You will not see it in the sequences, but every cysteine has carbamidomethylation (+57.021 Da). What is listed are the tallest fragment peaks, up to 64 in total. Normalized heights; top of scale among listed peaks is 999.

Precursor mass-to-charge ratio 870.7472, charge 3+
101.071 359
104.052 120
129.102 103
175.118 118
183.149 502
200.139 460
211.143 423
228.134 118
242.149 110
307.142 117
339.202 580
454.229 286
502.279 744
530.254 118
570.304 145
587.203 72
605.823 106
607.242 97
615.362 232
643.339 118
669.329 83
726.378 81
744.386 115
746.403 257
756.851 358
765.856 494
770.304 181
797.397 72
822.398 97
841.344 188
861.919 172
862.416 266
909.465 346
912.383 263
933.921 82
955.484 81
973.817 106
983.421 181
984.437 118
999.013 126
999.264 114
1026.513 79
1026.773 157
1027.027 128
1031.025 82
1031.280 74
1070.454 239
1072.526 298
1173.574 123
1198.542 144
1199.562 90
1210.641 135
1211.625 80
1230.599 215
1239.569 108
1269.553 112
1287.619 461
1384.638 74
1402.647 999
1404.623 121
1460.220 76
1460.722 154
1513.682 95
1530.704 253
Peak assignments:
mz,ion
101.071,Q immonium
104.052,M immonium
129.102,y1-H2O
307.142,y2
530.254,b6
607.242,y5
643.339,b7
726.378,b8-H2O
744.386,b8
770.304,y6
841.344,y7
912.383,y8
933.921,y19++
955.484,b11
983.421,y9
984.437,y20++
1070.454,y10
1210.641,b14
1269.553,y12
Potential peptides: {"ATGSNVITPGGLAAMAQSAAAYNADCK": "secure"}
Modified residues: only the fixed ones
Chemical formula: C108H176N32O39S2
Bond coverage: 13 of 26
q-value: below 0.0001
Observed mass: 2609.220 Da

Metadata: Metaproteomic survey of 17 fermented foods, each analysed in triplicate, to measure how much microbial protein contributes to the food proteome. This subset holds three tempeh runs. Sample conditions: material: tempeh; extract: SDS lysate, S-Trap tryptic peptides. Digestion protease: trypsin. The spectra come from Orbitrap Exploris 480, and fragmentation was by HCD.